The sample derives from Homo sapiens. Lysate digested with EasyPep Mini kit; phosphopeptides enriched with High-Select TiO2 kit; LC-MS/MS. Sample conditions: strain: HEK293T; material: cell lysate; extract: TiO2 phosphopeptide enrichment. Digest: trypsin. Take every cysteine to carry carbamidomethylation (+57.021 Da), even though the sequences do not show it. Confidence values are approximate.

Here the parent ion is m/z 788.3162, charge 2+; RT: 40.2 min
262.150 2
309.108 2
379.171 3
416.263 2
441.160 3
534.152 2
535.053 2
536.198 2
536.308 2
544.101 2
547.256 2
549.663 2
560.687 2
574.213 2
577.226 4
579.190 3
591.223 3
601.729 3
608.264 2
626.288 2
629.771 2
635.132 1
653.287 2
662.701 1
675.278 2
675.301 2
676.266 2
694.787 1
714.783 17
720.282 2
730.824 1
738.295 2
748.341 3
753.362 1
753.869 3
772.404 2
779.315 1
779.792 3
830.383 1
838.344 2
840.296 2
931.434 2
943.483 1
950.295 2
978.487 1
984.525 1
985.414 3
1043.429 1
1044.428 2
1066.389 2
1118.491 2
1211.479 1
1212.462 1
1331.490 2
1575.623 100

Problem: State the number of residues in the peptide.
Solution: Residues: 12.

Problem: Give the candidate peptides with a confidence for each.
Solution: FPECGFYGLY[Phospho]DK
ID confidence: 0.90
Alternatives: FPECGFY[Phospho]GLYDK, 0.10
These differ only in where the modification sits.

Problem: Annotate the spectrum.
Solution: 1575.623 precursor, 714.783 y11²⁺, 601.729 y9²⁺, 985.414 y7, 591.223 b5, 779.792 precursor-NH3²⁺, 720.282 b6-H2O, 738.295 b6, 838.344 y6, 675.278 y5, 1331.490 y10, 779.315 precursor-H2O²⁺

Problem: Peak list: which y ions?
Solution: y5, y6, y7, y9, y10 and y11.

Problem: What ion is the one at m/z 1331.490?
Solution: The peak at m/z 1331.490 is the ion y10, which here means the last 10 residues (ECGFYGLYDK), charge 1+.

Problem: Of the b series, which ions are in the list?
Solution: b5 and b6.